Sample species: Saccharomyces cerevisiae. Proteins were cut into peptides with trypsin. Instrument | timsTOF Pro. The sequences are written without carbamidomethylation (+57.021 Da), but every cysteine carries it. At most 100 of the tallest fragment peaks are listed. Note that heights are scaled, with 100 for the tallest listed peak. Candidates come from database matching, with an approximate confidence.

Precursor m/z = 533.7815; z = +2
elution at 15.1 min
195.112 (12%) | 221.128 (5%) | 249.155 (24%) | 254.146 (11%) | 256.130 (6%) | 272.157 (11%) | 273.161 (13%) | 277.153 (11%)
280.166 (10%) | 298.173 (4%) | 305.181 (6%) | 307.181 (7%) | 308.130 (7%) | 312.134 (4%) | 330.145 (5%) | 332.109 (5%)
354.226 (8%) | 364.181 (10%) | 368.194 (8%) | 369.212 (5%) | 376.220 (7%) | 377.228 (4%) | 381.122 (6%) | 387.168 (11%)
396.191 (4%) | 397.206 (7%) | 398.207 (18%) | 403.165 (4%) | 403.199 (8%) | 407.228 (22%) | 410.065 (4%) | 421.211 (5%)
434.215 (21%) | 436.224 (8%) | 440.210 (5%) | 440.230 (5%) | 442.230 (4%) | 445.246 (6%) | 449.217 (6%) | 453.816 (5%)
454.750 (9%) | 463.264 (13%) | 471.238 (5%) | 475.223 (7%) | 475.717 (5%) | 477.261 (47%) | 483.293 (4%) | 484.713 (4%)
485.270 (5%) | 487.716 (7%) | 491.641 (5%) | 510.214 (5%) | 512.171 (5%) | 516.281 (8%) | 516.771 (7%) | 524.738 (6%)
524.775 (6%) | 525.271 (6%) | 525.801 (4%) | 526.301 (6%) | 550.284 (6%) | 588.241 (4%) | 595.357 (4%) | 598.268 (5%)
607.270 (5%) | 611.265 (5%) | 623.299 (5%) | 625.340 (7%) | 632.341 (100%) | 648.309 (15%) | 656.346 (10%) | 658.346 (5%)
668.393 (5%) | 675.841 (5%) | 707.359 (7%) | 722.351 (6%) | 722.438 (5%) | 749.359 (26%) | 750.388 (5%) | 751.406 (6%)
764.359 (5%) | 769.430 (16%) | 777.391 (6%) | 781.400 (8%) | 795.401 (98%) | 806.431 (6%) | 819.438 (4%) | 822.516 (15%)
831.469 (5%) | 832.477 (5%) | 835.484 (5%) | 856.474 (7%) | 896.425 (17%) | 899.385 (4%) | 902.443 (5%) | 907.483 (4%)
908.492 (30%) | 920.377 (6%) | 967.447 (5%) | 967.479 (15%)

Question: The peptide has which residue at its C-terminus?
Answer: It is lysine (K).

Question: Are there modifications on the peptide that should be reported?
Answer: No, none.

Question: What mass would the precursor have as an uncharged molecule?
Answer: 1065.548 Da, i.e. (m/z − 1.00728) × 2.

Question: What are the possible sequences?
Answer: ASLYVPMTGK
Match probability: 95%

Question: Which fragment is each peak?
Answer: b3-18 = 254.146; b3 = 272.157; y3 = 305.181; internal PMT = 330.145; internal LYV = 376.220; internal PMTG = 387.168; y7^2+ = 398.207; y4 = 436.224; y8^2+ = 454.750; b5-18 = 516.281; precursor-18^2+ = 524.775; precursor-17^2+ = 525.271; y6 = 632.341; y7-18 = 777.391; y7 = 795.401; b9-18 = 902.443; y8 = 908.492